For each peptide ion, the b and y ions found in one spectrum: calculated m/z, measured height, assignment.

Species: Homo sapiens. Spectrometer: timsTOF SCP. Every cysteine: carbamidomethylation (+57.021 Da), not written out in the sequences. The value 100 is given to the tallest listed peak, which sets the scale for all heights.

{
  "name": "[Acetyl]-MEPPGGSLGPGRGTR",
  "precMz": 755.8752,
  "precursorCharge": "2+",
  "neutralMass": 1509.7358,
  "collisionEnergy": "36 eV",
  "peaks": [[333.19, 64, "y3"], [400.15, 47, "b3"], [497.21, 91, "b4"], [546.31, 55, "y5"], [611.25, 68, "b6"], [643.36, 100, "y6"], [1014.54, 51, "y11"], [1111.60, 66, "y12"], [1336.63, 13, "b14"]]
}

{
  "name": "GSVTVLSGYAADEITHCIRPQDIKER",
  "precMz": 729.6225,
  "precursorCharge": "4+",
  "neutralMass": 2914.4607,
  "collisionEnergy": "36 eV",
  "peaks": [[244.13, 67, "b3"], [304.16, 100, "y2"], [345.18, 98, "b4"], [432.26, 65, "y3"], [444.25, 57, "b5"], [521.29, 56, "y8++"], [545.34, 51, "y4"], [557.33, 30, "b6"], [657.85, 63, "y10++"], [660.37, 23, "y5"], [701.38, 63, "b8"], [726.38, 77, "y11++"], [776.90, 43, "y12++"], [833.45, 40, "y13++"], [864.45, 51, "b9"], [881.41, 9, "b17++"], [885.48, 50, "y7"], [897.97, 70, "y14++"], [935.48, 50, "b10"], [991.00, 50, "y16++"], [1006.52, 37, "b11"], [1026.52, 52, "y17++"], [1136.56, 48, "y19++"]]
}

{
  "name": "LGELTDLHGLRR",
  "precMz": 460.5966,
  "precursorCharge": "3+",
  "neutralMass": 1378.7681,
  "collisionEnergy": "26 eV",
  "peaks": [[300.16, 28, "b3"], [319.70, 25, "y5++"], [376.24, 65, "y6++"], [484.28, 33, "y8++"], [501.33, 74, "y4"], [540.82, 63, "y9++"], [603.34, 27, "b11++"], [605.34, 35, "y10++"], [629.31, 22, "b6"], [633.85, 100, "y11++"], [638.38, 27, "y5"], [866.50, 26, "y7"], [936.48, 28, "b9"], [1080.63, 12, "y9"]]
}